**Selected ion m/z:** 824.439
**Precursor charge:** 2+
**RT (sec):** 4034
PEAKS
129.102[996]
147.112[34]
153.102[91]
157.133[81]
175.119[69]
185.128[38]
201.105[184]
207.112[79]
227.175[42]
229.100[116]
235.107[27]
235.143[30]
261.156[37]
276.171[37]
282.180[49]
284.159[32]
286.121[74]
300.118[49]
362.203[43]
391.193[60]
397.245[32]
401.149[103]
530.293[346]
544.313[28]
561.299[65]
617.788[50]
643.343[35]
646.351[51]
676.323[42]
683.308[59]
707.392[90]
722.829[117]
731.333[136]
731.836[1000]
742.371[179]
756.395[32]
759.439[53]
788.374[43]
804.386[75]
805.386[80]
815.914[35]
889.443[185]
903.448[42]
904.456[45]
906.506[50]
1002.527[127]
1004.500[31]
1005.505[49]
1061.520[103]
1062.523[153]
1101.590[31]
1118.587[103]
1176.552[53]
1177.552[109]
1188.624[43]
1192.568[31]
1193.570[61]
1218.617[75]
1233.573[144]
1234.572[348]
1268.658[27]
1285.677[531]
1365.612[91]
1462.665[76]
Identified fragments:
* 147.11 = y1
* 261.16 = y2
* 362.20 = y3
* 530.29 = y5
* 742.37 = y7
* 889.44 = y8
* 1002.53 = y9
* 1101.59 = y10
* 1188.62 = y11
* 1285.68 = y12
* 643.34 = y12++
* 707.39 = y13++
* 235.11 = b2
* 646.35 = b6
* 759.44 = b7
* 906.51 = b8
* 1118.59 = b10
* 129.10 = y1-H2O
* 1268.66 = b12-H2O
* 207.11 = a2
* 284.16 = int PSV
* 397.25 = int PSVI
* 544.31 = int PSVIF
Best candidate: SFKPSVIFPDPATNK (confidence 99%)
Molecular formula: C77H118N18O22
Theoretical neutral mass: 1646.8668 Da
Share of listed intensity explained: 43%
Backbone bonds with an ion: 11 of 14
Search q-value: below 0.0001

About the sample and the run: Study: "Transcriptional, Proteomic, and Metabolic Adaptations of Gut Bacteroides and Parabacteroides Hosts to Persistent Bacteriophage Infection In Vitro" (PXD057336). The proteins were cleaved with trypsin. The fragmentation method was HCD, and the measurements were made on Orbitrap Exploris 480.